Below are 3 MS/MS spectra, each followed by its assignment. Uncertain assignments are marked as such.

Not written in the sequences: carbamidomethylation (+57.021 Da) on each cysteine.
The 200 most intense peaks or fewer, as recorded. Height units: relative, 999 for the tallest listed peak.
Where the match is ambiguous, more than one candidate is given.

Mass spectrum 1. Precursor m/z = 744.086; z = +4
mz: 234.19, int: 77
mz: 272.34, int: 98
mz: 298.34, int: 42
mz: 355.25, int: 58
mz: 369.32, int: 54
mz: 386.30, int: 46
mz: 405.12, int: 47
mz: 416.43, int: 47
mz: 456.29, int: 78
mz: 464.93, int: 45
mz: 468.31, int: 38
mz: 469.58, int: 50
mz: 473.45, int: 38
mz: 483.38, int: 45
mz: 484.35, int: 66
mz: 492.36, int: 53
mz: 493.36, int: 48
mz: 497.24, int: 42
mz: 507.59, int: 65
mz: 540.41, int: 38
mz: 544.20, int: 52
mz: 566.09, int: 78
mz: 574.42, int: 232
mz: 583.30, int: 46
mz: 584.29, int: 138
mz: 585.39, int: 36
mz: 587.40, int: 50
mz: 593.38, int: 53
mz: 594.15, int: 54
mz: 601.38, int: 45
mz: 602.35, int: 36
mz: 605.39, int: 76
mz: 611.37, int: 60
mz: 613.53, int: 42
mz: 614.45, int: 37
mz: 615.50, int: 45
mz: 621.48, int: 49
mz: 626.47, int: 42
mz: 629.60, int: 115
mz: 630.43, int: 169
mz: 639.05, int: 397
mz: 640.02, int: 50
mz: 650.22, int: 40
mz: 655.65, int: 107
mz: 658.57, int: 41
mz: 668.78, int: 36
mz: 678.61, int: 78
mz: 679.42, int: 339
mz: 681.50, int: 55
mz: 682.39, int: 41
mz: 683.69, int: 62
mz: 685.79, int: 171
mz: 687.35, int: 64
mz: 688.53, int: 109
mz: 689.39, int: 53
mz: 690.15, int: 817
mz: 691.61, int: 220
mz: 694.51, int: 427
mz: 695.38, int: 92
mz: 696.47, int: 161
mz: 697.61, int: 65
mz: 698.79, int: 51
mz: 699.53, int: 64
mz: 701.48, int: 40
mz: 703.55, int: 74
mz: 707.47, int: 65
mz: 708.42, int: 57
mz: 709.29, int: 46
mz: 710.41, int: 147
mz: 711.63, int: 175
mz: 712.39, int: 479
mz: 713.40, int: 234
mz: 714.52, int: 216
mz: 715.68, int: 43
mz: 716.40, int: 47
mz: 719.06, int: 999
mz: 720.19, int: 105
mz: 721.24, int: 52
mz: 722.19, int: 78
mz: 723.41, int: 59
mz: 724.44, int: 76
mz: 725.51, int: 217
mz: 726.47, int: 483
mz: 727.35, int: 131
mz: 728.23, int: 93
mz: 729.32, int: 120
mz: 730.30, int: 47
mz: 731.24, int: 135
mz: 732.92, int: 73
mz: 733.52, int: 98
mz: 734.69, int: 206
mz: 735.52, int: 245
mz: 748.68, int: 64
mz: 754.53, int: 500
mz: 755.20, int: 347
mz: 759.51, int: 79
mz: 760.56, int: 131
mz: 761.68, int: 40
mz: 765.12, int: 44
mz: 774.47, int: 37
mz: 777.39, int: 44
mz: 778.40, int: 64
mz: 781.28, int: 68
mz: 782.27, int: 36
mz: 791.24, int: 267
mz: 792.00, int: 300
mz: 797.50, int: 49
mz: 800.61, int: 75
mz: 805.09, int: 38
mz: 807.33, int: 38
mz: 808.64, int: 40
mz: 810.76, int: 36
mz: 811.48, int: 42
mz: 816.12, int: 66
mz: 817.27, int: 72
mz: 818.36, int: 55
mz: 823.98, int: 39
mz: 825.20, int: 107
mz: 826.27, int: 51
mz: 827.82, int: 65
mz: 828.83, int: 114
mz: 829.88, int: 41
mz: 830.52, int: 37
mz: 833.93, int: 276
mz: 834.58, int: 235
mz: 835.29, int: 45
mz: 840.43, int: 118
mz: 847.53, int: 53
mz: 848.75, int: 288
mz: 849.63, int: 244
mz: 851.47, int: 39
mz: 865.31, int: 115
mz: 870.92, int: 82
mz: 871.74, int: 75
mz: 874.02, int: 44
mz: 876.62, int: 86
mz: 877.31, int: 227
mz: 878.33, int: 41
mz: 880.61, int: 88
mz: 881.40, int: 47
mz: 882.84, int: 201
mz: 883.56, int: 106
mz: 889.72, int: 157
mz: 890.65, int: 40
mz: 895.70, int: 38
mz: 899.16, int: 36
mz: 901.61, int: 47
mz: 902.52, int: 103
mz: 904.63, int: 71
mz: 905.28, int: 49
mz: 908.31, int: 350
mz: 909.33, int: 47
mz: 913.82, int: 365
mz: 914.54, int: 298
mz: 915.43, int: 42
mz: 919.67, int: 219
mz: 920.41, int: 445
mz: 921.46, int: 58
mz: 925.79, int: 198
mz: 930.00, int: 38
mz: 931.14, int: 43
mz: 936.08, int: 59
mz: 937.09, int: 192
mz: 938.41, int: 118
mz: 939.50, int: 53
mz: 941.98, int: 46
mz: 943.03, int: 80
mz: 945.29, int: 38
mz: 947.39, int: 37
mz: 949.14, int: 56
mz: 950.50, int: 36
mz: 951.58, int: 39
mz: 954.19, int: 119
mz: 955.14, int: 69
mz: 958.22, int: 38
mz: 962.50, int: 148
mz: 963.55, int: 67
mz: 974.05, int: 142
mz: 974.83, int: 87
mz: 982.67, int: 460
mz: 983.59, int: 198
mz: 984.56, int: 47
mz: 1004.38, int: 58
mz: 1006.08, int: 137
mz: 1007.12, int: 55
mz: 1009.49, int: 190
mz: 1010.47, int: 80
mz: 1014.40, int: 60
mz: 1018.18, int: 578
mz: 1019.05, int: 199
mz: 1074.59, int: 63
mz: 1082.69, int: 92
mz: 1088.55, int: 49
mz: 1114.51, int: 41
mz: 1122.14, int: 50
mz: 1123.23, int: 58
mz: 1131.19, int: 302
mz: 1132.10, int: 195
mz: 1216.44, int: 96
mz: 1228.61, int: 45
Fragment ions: -
Hits: unknown
Neutral mass: 2972.315 Da

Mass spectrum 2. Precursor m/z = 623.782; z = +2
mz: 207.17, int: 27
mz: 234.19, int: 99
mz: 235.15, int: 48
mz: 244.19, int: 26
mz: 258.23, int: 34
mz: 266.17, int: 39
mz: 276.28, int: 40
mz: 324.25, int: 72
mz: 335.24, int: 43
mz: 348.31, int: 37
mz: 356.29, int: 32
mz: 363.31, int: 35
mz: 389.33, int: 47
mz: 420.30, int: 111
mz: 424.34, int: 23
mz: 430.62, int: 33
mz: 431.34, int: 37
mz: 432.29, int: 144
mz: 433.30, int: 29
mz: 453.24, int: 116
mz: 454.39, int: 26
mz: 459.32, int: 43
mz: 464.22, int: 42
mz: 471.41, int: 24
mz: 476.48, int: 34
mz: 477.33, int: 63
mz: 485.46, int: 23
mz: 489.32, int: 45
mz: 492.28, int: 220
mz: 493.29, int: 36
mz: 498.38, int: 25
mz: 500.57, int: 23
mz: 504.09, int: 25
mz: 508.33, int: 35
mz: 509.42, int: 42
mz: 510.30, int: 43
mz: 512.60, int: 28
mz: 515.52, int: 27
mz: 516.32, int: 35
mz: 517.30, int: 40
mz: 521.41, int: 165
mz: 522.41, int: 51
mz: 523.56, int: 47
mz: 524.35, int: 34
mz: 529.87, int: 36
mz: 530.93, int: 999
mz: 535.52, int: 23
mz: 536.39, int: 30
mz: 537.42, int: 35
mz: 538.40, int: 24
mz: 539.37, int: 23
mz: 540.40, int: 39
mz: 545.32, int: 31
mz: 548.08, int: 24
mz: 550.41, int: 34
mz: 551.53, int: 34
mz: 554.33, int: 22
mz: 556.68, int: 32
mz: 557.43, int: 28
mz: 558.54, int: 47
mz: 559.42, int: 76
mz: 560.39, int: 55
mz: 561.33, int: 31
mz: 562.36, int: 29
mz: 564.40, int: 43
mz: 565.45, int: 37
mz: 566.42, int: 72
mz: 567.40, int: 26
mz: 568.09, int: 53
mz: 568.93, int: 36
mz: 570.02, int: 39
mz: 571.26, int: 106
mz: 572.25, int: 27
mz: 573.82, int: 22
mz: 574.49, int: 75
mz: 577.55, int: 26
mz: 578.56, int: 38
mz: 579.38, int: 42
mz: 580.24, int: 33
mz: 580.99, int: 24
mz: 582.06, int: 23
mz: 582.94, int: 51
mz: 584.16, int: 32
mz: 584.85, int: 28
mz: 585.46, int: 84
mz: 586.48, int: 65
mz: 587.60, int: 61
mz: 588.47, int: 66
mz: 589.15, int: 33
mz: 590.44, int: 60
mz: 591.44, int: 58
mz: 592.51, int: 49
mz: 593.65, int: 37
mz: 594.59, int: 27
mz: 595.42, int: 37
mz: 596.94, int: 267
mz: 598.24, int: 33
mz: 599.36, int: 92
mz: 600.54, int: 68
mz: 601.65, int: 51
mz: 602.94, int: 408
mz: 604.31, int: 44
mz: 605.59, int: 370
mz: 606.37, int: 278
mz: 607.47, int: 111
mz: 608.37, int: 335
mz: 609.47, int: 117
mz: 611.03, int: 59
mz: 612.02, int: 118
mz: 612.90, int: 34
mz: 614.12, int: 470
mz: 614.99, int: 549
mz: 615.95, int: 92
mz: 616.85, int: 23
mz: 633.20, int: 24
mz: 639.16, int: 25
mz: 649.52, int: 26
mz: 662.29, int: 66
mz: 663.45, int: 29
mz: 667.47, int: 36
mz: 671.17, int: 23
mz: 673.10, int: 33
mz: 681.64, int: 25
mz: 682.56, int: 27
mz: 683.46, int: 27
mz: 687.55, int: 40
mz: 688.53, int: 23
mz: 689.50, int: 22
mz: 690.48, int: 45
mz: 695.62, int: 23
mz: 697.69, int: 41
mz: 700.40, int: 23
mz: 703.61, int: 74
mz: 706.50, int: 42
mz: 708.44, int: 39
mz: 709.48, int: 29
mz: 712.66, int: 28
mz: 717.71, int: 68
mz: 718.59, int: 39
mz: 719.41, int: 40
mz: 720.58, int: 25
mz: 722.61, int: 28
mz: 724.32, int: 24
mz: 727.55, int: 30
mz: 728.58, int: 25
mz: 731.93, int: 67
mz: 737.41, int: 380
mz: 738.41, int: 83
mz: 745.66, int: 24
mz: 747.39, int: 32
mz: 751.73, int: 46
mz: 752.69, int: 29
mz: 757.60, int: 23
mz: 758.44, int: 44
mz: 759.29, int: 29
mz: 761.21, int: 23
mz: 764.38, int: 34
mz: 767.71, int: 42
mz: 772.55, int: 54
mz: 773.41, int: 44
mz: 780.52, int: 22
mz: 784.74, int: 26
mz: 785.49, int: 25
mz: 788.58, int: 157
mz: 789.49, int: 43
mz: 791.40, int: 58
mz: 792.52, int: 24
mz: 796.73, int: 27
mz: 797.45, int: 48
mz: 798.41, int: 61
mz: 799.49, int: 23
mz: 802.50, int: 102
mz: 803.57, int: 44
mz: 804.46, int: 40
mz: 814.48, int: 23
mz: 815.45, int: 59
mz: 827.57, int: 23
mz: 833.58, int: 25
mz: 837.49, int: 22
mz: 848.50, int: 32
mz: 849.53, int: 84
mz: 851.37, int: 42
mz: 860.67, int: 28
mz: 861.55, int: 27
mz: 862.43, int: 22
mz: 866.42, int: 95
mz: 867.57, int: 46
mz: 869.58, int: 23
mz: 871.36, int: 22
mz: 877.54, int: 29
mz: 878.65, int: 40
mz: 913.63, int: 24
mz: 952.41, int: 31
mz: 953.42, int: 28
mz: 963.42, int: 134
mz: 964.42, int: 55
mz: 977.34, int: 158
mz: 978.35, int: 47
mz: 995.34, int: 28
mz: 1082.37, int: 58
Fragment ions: y2 +SK at 234.19, y3 +W at 420.30, y4 +T at 521.41, y5 +S at 608.37, y6 +E at 737.41, y7 +E at 866.42, y8 +P at 963.42, y9++ +P at 530.93, b5 at 510.30, b3-H2O at 266.17, b5-H2O at 492.28, precursor-H2O++ at 614.99, b5-H2O M+1 at 493.29, y4 M+1 at 522.41, y5 M+1 at 609.47, y6 M+1 at 738.41, y7 M+1 at 867.57, y8 M+1 at 964.42
Hits:
  EGPPEESTWSK, almost certain, 99%
PTMs: none
Chemical formula: C54H79N13O21
Intensity explained: 28%
Neutral mass: 1245.549 Da

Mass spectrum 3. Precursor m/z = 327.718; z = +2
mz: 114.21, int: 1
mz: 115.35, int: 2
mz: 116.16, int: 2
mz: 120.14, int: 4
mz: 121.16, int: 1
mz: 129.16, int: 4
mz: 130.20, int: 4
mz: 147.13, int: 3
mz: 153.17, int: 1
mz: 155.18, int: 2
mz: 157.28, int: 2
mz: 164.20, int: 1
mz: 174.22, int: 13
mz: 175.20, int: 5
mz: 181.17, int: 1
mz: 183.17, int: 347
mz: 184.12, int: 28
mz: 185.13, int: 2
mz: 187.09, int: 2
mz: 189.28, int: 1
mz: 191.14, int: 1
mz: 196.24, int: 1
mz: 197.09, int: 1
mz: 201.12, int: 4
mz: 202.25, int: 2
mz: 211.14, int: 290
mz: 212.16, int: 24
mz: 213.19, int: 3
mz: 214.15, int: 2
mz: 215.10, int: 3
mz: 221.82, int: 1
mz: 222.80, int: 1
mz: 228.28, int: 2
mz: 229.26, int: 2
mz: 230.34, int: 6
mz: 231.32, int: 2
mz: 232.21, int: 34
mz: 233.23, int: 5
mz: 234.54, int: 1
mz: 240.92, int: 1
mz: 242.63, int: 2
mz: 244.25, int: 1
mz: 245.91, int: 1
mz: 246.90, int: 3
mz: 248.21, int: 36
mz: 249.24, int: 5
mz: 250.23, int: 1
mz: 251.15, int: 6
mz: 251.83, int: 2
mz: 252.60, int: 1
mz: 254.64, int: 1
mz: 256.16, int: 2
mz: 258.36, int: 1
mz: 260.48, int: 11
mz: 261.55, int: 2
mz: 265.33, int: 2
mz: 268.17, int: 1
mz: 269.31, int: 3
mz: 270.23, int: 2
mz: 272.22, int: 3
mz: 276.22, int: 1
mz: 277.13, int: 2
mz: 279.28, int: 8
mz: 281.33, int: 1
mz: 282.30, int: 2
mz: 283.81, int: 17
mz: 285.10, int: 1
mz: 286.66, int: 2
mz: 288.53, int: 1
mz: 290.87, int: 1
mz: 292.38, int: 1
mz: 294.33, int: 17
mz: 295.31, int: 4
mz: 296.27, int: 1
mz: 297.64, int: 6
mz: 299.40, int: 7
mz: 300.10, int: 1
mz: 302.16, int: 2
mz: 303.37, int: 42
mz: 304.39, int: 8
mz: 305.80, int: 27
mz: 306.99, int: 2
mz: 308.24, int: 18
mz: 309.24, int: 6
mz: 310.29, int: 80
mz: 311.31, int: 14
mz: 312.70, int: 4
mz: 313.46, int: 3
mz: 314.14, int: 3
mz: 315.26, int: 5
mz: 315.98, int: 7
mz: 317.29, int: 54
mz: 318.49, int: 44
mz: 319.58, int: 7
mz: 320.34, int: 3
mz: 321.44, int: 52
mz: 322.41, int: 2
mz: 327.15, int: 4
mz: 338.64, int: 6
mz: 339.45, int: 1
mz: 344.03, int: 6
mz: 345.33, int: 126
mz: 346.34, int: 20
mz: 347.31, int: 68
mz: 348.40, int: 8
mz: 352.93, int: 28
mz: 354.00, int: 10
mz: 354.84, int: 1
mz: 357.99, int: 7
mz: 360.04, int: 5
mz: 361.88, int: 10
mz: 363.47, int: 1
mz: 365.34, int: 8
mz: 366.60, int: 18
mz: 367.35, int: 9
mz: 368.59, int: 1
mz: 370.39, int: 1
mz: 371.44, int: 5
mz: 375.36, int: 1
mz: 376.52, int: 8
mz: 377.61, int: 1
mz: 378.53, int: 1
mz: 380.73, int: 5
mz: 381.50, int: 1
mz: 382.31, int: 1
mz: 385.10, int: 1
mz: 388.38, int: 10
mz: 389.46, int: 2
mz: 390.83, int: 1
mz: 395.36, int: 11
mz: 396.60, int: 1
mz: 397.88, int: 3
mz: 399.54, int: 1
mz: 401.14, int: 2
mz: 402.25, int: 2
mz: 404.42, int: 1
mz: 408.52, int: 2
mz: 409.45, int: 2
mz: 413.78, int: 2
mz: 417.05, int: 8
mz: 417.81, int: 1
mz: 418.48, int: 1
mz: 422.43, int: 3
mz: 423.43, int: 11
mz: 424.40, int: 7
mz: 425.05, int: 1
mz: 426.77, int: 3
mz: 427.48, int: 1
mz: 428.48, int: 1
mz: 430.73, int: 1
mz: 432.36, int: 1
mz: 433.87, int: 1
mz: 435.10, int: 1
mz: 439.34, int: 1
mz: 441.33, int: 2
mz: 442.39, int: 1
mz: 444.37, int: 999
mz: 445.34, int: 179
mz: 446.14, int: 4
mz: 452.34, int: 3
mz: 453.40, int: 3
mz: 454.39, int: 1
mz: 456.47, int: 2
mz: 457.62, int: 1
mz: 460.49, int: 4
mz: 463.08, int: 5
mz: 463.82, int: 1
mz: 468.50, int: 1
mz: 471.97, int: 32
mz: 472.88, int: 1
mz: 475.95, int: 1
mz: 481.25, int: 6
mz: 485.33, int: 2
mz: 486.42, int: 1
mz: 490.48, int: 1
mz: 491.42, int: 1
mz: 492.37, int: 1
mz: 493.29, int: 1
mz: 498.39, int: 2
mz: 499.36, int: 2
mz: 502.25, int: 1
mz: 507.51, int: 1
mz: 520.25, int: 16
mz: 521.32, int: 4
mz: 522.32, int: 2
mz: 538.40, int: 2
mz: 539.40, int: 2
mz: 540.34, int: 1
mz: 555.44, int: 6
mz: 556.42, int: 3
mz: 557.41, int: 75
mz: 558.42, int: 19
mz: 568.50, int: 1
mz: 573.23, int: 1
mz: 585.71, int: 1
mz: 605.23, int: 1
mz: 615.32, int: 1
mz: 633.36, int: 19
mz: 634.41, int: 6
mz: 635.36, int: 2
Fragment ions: -
Hits: no confident match
Neutral mass: 653.421 Da

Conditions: This one is from Magallana gigas. Digest: trypsin. Fragment tolerance: 0.5 m/z.